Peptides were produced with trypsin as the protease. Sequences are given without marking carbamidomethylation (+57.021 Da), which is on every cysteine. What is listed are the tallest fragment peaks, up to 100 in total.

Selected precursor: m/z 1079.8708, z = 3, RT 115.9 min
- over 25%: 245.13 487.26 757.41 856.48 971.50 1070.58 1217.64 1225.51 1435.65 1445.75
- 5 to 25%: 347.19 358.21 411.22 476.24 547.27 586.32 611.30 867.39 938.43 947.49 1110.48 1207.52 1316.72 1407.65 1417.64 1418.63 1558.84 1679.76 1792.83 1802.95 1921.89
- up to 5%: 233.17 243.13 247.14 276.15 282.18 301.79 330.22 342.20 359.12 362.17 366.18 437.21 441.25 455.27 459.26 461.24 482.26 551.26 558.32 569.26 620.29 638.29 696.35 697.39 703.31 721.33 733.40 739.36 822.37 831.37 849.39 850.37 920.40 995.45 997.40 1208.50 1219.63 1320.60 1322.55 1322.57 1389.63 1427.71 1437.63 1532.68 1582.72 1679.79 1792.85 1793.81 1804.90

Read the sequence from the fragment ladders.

Precursor record: m/z 1079.8708 | charge 3+ | neutral mass 3236.591 Da.

y series, C-terminal residue first, counted from water plus a proton (19.018):
y2 276.15: +257.13 = a gap that could be A + W, or E + K, or R + T
y3 347.19: +71.04 = A
y4 476.24: +129.05 = E
y5 547.27: +71.03 = A
y7 757.41: +210.14 = a gap that could be L/I + P
y8 856.48: +99.07 = V
y9 971.50: +115.02 = D
y10 1070.58: +99.08 = V
y11 1217.64: +147.06 = F
y12 1316.72: +99.08 = V
y13 1445.75: +129.03 = E
y14 1558.84: +113.09 = L/I
y16 1802.95: +244.11 = a gap that could be F + P, or L/I + M
MH+ - last y ion: 1434.65 = a gap (residues unknown)

Starting from a proton (1.007), the b series reads from the N-terminus:
b? 366.18: +365.17 = a gap (residues unknown)
b? 437.21: +71.03 = A
b? 551.26: +114.05 = N
b? 638.29: +87.03 = S
b? 867.39: +229.10 = a gap that could be Q + T
b? 938.43: +71.04 = A
b? 995.45: +57.02 = G
b? 1110.48: +115.03 = D
b? 1225.51: +115.03 = D
b? 1322.55: +97.04 = P
b? 1435.65: +113.10 = L/I
b? 1532.68: +97.03 = P
b? 1679.76: +147.08 = F
b? 1792.85: +113.09 = L/I
b? 1921.89: +129.04 = E

Result: <gap 365.17>ANS<gap 229.10>AGDDPLPFLEVFVDV<gap 210.14>AEA<gap 257.13>, incomplete where a mass is shown. Read L as L or I.

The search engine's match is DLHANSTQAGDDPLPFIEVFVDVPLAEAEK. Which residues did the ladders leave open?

The gap of 365.17 is DLH, calculated 365.170.
The gap of 229.10 is TQ, calculated 229.106.
The gap of 210.14 is PL, calculated 210.137.
The gap of 257.13 is EK, calculated 257.138.
Total: 3236.588 Da calculated, 3236.591 Da from the precursor.

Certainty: firm, 99%
Ion assignments: b14 = 1435.65; y11 = 1217.64; y7 = 757.41; y9 = 971.50; y10 = 1070.58; b12 = 1225.51; internal PFIE = 487.26; y13 = 1445.75; y8 = 856.48; internal PF = 245.13; y12 = 1316.72; internal LPF = 358.21; b11 = 1110.48; a14 = 1407.65; b9 = 938.43; b18 = 1921.89; internal PFIEV = 586.32; b8 = 867.39; y14 = 1558.84; b16 = 1679.76; b14-NH3 = 1418.63; y5 = 547.27; b12-H2O = 1207.52; y3 = 347.19; internal PLAEAE = 611.30; internal VDVP = 411.22; y4 = 476.24; y16 = 1802.95; b14-H2O = 1417.64; internal PFIEVF = 733.40; b15 = 1532.68; b13 = 1322.55; b12-NH3 = 1208.50; internal IE = 243.13; b10 = 995.45; b6 = 638.29; internal PLAEA = 482.26; internal FVD = 362.17; b5 = 551.26; b8-H2O = 849.39; b3 = 366.18; b7-H2O = 721.33; b4 = 437.21; internal AGDD = 359.12; y27-H2O++ = 1427.71; internal VFVD = 461.24; internal IEV = 342.20; internal PLA = 282.18; internal VF = 247.14; y2 = 276.15; b16-H2O++ = 831.37; b6-H2O = 620.29; b17 = 1792.85; internal PLPF = 455.27; b8-NH3 = 850.37